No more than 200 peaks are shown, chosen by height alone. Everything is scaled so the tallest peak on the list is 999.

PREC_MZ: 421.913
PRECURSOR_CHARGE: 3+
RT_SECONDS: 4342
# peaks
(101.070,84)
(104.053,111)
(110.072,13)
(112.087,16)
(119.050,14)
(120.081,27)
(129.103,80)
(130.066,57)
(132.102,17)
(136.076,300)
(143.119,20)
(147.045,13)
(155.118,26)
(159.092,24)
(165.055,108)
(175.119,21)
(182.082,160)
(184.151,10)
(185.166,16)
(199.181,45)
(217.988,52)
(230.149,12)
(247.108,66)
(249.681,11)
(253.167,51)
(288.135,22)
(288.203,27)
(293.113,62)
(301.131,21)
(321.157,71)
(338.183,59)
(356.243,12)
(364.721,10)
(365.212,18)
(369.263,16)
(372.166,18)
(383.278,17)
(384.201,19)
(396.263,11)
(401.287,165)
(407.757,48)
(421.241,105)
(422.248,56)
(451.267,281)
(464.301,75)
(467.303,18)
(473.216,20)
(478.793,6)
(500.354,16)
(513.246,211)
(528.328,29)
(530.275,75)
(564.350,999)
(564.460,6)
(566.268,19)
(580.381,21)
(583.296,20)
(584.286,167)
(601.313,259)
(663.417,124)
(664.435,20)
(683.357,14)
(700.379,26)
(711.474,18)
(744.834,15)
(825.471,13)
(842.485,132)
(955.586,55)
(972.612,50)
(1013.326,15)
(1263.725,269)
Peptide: KTWNAVLLRY (confidence 99%)
Modifications: none | Theoretical neutral mass: 1262.7135 Da | Matched intensity: 63% | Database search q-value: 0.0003 | Source protein: UDP-glucose 4-epimerase (GALE, Q14376) | Location: 176-185 | Organism: Homo sapiens | Order taken from the database: K1-T2, W3-N4
Labelled peaks: y(1) at 182.082; y(2) at 338.183; y(3) at 451.267; y(4) at 564.350; y(5) at 663.417; b(2) at 230.149; b(4) at 530.275; b(5) at 601.313; b(6) at 700.379; y(2)-NH3 at 321.157; b(4)-NH3 at 513.246; b(5)-H2O at 583.296; b(5)-NH3 at 584.286; b(6)-NH3 at 683.357; parent at 1263.725; internal TW at 288.135; internal WN at 301.131; internal WNA at 372.166; internal LLR at 383.278; internal TWNA at 473.216; imm(R-NH3) at 112.087; imm(Y) at 136.076; imm(W) at 159.092

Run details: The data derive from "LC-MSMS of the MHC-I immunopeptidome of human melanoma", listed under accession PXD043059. Organism of origin: Homo sapiens. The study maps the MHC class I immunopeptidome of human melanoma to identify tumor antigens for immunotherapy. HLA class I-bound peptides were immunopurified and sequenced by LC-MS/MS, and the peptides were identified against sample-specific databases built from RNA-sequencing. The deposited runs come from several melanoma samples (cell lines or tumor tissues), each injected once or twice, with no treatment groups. Conditions of this sample: extract: MHC class I immunoprecipitated peptides. No protease digestion was performed before the peptides were measured. Run on orbitrap.